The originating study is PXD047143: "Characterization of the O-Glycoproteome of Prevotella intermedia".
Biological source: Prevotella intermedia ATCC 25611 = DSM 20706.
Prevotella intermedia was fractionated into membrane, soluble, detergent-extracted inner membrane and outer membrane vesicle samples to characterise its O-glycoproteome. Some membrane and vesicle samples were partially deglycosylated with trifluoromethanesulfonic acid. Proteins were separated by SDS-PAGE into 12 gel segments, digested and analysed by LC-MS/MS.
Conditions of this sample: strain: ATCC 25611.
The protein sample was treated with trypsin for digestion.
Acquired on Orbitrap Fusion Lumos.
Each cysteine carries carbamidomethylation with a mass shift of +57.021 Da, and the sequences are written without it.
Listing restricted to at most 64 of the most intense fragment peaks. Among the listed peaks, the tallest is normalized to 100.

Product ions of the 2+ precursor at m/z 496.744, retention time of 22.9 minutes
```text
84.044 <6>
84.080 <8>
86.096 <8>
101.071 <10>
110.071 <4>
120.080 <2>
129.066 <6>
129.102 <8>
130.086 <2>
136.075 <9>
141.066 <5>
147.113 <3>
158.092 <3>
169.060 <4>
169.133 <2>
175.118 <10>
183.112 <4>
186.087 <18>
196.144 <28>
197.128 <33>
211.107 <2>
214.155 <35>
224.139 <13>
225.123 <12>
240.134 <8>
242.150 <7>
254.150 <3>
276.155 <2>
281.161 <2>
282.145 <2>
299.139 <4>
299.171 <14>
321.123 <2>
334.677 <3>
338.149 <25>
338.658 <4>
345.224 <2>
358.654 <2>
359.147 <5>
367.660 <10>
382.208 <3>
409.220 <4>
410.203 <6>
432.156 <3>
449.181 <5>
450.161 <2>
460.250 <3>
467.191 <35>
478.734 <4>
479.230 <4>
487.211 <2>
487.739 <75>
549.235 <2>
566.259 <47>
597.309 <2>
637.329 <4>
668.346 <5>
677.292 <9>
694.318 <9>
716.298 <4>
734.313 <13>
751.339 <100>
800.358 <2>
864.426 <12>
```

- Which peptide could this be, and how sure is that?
  QLGQVEM(+31.99)R
Certainty: 90%

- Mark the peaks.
  175.118 = y1; 338.149 = y2; 467.191 = y3; 566.259 = y4; 694.318 = y5; 751.339 = y6; 864.426 = y7; 242.150 = b2; 299.171 = b3; 158.092 = y1-17; 321.123 = y2-17; 449.181 = y3-18; 450.161 = y3-17; 549.235 = y4-17; 677.292 = y5-17; 338.658 = y5-18^2; 734.313 = y6-17; 367.660 = y6-17^2; 224.139 = b2-18; 225.123 = b2-17; 281.161 = b3-18; 282.145 = b3-17; 409.220 = b4-18; 410.203 = b4-17; 637.329 = b6-18; 800.358 = b7-18; 101.071 = a1; 214.155 = a2; 487.739 = p-18^2; 186.087 = int(GQ); 84.044 = immonium E-18; 86.096 = immonium L/I

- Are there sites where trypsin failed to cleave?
  Missed sites: 0.

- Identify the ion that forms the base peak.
  For m/z 751.339, the assignment is y6: the last 6 residues (GQVEMR), charge 1+.

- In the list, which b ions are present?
  b2 and b3.

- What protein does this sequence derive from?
  S9 family peptidase (CLI71_08980, A0A2A6EE75), residues 571 to 578; number of other genes with the same peptide: 13.